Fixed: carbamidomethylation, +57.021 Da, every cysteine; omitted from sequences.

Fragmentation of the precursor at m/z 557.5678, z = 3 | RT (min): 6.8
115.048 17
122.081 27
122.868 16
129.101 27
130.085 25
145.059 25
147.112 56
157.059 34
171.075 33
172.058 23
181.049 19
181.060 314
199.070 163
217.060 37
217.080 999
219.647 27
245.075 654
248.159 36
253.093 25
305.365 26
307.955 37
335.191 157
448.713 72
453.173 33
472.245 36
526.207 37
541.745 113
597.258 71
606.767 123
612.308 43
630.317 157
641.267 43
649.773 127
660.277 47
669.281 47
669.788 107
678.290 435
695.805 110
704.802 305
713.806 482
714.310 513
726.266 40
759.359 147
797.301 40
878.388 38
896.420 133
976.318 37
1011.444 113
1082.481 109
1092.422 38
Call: DEAGSEADHEGTHSTK (confidence 0.99)
PTMs: none
Formula: C65H99N21O31
Monoisotopic mass: 1669.6816 Da
Cleavages seen: 12 of 15
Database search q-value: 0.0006
Source protein: Fibrinogen alpha chain (FGA, P02671)
Neutral mass: 1669.682 Da
Explained peaks:
m/z 129.101: y1-18
m/z 130.085: y1-17
m/z 145.059: internal GS
m/z 147.112: y1
m/z 217.080: a2
m/z 245.075: b2
m/z 248.159: y2
m/z 253.093: internal DH
m/z 335.191: y3
m/z 448.713: y8^2+
m/z 453.173: internal EADH
m/z 472.245: y4
m/z 541.745: y10^2+
m/z 597.258: y11-18^2+
m/z 612.308: y6-18
m/z 630.317: y6
m/z 641.267: y12-17^2+
m/z 649.773: y12^2+
m/z 669.281: y13-18^2+
m/z 678.290: y13^2+
m/z 704.802: y14-18^2+
m/z 713.806: y14^2+
m/z 714.310: y14^2+ iso1
m/z 759.359: y7
m/z 896.420: y8
m/z 1011.444: y9
m/z 1082.481: y10

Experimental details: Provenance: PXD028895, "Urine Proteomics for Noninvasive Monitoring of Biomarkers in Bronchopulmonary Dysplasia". The sample comes from Homo sapiens. Recorded for this sample: material: urine; time: within 72 hours of birth; extract: MStern Blotting tryptic digest. Protein cleavage by trypsin. MS/MS on Q Exactive, fragmentation by HCD.